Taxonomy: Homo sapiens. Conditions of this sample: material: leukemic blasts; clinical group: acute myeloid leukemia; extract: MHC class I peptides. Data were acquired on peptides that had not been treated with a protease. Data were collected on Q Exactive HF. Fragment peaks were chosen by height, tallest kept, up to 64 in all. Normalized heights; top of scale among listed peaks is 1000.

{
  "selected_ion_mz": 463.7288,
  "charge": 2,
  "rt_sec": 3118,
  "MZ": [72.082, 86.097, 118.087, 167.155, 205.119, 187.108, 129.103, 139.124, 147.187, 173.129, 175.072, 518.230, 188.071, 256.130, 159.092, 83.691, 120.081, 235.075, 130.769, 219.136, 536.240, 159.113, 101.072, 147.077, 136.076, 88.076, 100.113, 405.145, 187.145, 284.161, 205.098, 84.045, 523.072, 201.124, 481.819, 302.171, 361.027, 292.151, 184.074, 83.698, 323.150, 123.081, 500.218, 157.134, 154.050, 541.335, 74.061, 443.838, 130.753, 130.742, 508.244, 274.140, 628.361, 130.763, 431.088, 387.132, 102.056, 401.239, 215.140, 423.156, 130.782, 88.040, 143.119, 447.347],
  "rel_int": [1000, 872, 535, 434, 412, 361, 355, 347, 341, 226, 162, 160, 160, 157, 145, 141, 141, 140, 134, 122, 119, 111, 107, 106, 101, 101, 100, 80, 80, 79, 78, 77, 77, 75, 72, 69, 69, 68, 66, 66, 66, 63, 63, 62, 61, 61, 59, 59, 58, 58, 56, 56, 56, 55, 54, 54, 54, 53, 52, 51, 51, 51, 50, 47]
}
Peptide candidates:
- SM[+15.9949]STLVSSV [confident]
Theoretical neutral mass: 925.4426 Da
Precursor error: +0.4 ppm
Explained intensity: 49%
Backbone bonds with an ion: 6 of 8
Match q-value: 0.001
Protein: MYND-type zinc finger-containing chromatin reader ZMYND8 (ZMYND8, Q9ULU4)
Protein positions: 901-909
Ions assigned:
72.08 V immonium
86.10 L/I immonium
118.09 y1
205.12 y2
187.11 y2-H2O
175.07 int. SS
518.23 b5-H2O
235.08 b2
536.24 b5
147.08 int. SS-CO
405.15 b4-H2O
187.15 int. TL-CO
284.16 int. STL-H2O
302.17 int. STL
292.15 y3
74.06 T immonium
508.24 a5
274.14 y3-H2O
401.24 int. STLV
215.14 int. TL
423.16 b4